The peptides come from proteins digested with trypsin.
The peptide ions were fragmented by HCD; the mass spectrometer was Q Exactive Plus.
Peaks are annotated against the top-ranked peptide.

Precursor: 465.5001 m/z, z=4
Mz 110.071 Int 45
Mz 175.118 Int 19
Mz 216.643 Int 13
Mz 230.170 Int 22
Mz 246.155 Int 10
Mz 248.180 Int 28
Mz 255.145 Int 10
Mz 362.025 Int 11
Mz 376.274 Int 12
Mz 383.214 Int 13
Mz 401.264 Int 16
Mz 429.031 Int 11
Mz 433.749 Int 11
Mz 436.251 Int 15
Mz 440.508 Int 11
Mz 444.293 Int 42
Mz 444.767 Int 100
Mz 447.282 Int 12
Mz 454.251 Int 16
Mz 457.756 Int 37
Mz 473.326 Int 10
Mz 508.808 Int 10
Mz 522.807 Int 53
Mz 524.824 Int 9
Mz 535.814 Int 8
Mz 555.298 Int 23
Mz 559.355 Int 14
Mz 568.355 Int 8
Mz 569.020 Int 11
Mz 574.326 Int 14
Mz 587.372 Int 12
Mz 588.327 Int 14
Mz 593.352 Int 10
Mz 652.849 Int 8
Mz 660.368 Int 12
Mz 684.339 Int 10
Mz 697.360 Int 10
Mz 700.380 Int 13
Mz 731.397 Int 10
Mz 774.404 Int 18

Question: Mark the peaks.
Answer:
imm H: 110.071
y1: 175.118
whole tag: 230.170
y2: 246.155
y3: 383.214
b3 2+: 401.264
y4: 454.251
b5 2+: 522.807
y5: 555.298
b6 2+: 588.327
b7 2+: 652.849
y6: 684.339

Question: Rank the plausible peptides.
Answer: (tmt)-K(tmt)VDENMETAHAR
Estimated confidence: 0.99

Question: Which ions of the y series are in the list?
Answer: y1, y2, y3, y4, y5 and y6.

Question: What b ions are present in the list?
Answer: b3, b5, b6 and b7.